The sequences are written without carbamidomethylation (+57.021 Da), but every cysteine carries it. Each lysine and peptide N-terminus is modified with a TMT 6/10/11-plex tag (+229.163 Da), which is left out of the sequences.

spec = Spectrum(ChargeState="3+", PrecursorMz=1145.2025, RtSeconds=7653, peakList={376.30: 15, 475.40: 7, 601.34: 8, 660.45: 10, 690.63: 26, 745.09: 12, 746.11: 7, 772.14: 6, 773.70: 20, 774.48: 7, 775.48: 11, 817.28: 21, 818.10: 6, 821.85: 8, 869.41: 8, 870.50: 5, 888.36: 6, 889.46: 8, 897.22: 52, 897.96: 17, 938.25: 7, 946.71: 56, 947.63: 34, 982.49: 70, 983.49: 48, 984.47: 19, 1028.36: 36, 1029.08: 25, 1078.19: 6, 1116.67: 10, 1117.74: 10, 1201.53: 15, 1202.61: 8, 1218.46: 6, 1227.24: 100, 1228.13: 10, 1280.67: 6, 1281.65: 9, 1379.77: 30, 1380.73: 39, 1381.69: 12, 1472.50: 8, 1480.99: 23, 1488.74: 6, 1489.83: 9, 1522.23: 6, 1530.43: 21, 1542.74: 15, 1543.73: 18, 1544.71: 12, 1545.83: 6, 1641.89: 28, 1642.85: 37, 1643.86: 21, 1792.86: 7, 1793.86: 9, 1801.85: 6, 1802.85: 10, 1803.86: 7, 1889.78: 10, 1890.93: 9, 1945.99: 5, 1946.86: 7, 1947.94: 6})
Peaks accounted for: 376.30 [y1 +K], 475.40 [y2 +V], 660.45 [y4 +NA], 775.48 [y5 +D], 889.46 [y6 +N], 1116.67 [y9 +GLG], 1488.74 [y12 +PDC], 745.09 [y12++], 773.70 [y13++ +G], 817.28 [y14++ +S], 1792.86 [y15 +C], 897.22 [y15++], 1028.36 [y17++ +YV], 869.41 [b5], 982.49 [b6 +L], 1280.67 [b9 +PSN], 1379.77 [b10 +V], 690.63 [b10++], 1542.74 [b11 +Y], 1641.89 [b12 +V], 1801.85 [b13 +C], 1945.99 [b15 +SG], 946.71 [y16++ or y7], 870.50 [b5 iso1], 983.49 [b6 iso1], 1543.73 [b11 iso1], 1793.86 [y15 iso1], 1946.86 [b15 iso1]
Possible peptides:
* SCYNDLPSNVYVCSGPDCGLGNDNAVK | 99%
Molecular formula: C138[13C]8H227N37[15N]2O50S3 | Mass error: +1.9 ppm | Backbone bonds with an ion: 15 of 26 | From protein: Rab proteins geranylgeranyltransferase component A 1 (CHM, P24386) | Neutral mass: 3432.586 Da

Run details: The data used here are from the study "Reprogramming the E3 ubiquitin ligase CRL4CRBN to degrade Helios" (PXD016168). In terms of species, the sample is from Homo sapiens. Sample conditions: run type: fraction series; strain: Jurkat; material: cells; health: T-cell acute lymphoblastic leukemia cell line; time: 4 hours; tmt channels: vehicle (DMSO) x3, ALV1 1 µM, ALV2 1 µM; fraction: 11. The peptides result from digestion with trypsin. Data were collected with CID fragmentation on Orbitrap Fusion Lumos. Low-resolution MS/MS; allow 0.5 m/z on fragment masses.